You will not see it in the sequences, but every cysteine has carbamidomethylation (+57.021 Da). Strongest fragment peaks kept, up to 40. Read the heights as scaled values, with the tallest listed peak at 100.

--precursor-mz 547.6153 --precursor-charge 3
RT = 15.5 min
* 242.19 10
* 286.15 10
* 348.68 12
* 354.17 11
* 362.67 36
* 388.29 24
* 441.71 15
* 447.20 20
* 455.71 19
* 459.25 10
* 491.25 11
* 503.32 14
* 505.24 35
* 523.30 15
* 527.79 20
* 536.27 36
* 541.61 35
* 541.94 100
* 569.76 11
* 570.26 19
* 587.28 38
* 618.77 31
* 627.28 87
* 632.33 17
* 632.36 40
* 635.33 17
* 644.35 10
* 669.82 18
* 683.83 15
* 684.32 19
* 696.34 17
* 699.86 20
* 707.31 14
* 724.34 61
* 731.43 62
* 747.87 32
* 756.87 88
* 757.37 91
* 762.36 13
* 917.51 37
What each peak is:
388.29 → y3 +LKK
503.32 → y4 +D
632.36 → y5 +E
731.43 → y6 +V
917.51 → y7 +W
459.25 → y7++
527.79 → y8++ +H
635.33 → y10++ +SQ
699.86 → y11++ +E
756.87 → y12++ +N
587.28 → b5
724.34 → b6 +H
362.67 → b6++
455.71 → b7++ +W
505.24 → b8++ +V
569.76 → b9++ +E
627.28 → b10++ +D
683.83 → b11++ +L
747.87 → b12++ +K
354.17 → b3-H2O
707.31 → b6-NH3
447.20 → b7-NH3++
618.77 → b10-NH3++
696.34 → a6
541.61 → prec-H2O+++
541.94 → prec-NH3+++
242.19 → internal-LK
286.15 → internal-WV
684.32 → b11++ iso1
757.37 → y12++ iso1
Proposed peptide: KNESQHWVEDLKK
Probability correct: 99%
PTMs: none | Elemental formula: C72H113N21O23 | Explained intensity: 86% | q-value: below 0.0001 | Precursor neutral mass: 1639.824 Da

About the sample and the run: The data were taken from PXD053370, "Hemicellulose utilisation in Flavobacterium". Taxon: Flavobacterium sp. F52. Sample conditions: strain: DSM2064 (UW101); material: whole cells; medium: minimal A medium with xyloglucan. Digestion was done with trypsin. Analysis was carried out on Orbitrap Fusion.